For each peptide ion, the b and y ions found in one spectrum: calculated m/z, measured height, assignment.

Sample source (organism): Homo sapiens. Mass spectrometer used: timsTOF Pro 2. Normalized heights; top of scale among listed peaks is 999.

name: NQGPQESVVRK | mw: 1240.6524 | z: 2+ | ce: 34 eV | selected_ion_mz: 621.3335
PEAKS
300.130:685 (b3+);
588.383:755 (y5+);
717.425:848 (y6+);
845.484:941 (y7+);
939.453:232 (b9+);
942.537:790 (y8+);
999.558:999 (y9+);
1095.554:569 (b10+)

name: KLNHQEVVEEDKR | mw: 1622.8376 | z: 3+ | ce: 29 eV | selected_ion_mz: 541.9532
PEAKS
303.214:400 (y2+);
375.698:471 (b6++);
418.241:428 (y3+);
425.233:335 (b7++);
474.767:999 (b8++);
493.288:642 (b4+);
539.288:992 (b9++);
547.283:585 (y4+);
566.286:157 (y9++);
621.347:78 (b5+);
634.815:735 (y10++);
661.323:414 (b11++);
676.326:642 (y5+);
691.837:614 (y11++);
748.379:314 (y12++);
750.389:500 (b6+);
775.394:350 (y6+);
849.458:407 (b7+);
874.463:128 (y7+);
948.526:64 (b8+);
1003.505:300 (y8+);
1131.564:342 (y9+);
1321.638:164 (b11+)

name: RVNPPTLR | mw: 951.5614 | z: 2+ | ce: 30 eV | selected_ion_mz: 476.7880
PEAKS
370.220:500 (b3+);
486.303:853 (y4+);
564.325:522 (b5+);
583.356:154 (y5+);
665.373:300 (b6+);
778.457:999 (b7+);
796.468:200 (y7+)

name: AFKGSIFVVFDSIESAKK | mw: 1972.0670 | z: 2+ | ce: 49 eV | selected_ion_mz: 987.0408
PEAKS
275.208:85 (y2+);
404.229:999 (b4+);
433.277:689 (y4+);
491.261:418 (b5+);
604.345:581 (b6+);
762.436:674 (y7+);
850.482:457 (b8+);
877.463:449 (y8+);
949.551:248 (b9+);
1024.531:697 (y9+);
1123.599:372 (y10+);
1222.668:387 (y11+);
1369.736:426 (y12+);
1411.762:240 (b13+);
1482.820:279 (y13+);
1627.837:70 (b15+)

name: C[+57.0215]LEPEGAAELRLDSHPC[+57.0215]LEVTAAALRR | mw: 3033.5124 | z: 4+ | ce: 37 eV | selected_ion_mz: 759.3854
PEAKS
274.122:789 (b2+);
403.165:999 (b3+);
429.269:267 (y8++);
629.260:369 (b5+);
678.874:766 (y12++);
686.281:159 (b6+);
727.851:420 (b13++);
757.319:324 (b7+);
758.463:244 (y7+);
790.920:62 (y14++);
968.438:233 (b17++);
986.574:255 (y9+);
1099.658:284 (y10+);
1259.689:517 (y11+);
1260.597:216 (b23++)